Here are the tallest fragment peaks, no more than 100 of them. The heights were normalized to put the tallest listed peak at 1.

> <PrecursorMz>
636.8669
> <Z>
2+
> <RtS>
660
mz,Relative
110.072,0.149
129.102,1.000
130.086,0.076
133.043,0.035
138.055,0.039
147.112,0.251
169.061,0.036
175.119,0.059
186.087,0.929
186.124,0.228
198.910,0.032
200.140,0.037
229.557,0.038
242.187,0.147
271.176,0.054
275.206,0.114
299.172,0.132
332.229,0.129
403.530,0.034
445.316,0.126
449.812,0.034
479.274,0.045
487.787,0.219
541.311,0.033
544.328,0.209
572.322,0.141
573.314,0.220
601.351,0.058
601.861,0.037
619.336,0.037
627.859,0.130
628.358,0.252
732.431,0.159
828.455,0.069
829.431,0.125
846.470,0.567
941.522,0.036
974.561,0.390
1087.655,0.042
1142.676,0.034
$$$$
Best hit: ANIKNGTELGKK [very high]
Precursor error: -0.4 ppm
Cleavages seen: 9 of 11
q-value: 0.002
Measured neutral mass: 1271.719 Da
Order not shown by the fragments: G6-E8
Marked peaks: 147.112 [y1], 275.206 [y2], 332.229 [y3], 445.316 [y4], 732.431 [y7], 846.470 [y8], 974.561 [y9], 487.787 [y9^2], 1087.655 [y10], 544.328 [y10^2], 601.351 [y11^2], 186.087 [b2], 299.172 [b3], 541.311 [b5], 941.522 [b9], 129.102 [y1-H2O], 130.086 [y1-NH3], 828.455 [y8-H2O], 829.431 [y8-NH3], 479.274 [y9-NH3^2], 169.061 [b2-NH3], 271.176 [a3], 627.859 [precursor-H2O^2], 628.358 [precursor-NH3^2], 186.124 [int(GK)], 242.187 [int(IK)]

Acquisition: Protein cleavage by trypsin.